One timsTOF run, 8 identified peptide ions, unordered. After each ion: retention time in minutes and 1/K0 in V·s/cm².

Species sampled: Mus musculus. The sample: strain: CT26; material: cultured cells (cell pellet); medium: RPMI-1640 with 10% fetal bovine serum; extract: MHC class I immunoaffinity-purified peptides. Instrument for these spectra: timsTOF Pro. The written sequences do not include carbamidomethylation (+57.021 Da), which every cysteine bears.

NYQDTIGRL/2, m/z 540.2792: 17.2 min, 1/K0 0.896
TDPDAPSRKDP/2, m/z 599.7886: 3.4 min, 1/K0 0.901
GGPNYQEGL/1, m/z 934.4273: 15.8 min, 1/K0 0.940
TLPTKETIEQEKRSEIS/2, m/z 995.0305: 12.7 min, 1/K0 1.231
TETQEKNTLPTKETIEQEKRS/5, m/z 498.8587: 10.7 min, 1/K0 0.859
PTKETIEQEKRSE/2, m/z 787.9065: 10.9 min, 1/K0 1.086
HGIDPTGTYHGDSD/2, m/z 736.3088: 12.1 min, 1/K0 0.995
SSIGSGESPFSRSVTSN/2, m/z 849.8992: 16.4 min, 1/K0 1.082